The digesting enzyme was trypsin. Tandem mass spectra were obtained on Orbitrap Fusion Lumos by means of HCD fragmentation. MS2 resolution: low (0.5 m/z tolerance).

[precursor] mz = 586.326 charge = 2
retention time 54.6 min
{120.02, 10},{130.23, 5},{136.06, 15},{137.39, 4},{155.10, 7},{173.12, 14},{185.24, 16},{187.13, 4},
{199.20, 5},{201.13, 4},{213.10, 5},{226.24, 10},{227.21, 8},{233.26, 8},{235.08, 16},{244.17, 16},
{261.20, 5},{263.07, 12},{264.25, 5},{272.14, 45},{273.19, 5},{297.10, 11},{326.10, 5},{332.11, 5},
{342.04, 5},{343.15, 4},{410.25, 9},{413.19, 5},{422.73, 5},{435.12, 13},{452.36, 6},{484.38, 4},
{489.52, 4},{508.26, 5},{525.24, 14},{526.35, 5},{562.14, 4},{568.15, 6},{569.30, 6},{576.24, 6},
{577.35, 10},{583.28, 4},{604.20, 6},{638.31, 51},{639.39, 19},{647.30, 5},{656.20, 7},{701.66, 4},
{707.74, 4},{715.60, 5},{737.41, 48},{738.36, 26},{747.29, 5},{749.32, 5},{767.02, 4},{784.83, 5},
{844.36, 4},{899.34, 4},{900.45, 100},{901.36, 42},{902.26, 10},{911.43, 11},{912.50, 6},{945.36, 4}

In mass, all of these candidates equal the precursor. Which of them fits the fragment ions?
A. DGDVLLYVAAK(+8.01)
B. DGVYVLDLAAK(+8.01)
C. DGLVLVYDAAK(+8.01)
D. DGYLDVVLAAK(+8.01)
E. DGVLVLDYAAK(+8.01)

B, namely DGVYVLDLAAK(+8.01). The matched b and y ions number 4 for A, 13 for B, 4 for C, 5 for D and 7 for E.

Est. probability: 0.99
Peak assignments: 136.06 [immonium Y], 155.10 [y1], 173.12 [b2], 226.24 [y2], 244.17 [a3], 263.07 [y5 2+], 272.14 [b3], 297.10 [y3], 410.25 [y4], 435.12 [b4], 508.26 [y5-NH3], 525.24 [y5], 526.35 [y5 iso1], 577.35 [precursor-H2O 2+], 638.31 [y6], 639.39 [y6 iso1], 647.30 [b6], 737.41 [y7], 738.36 [y7 iso1], 900.45 [y8], 901.36 [y8 iso1]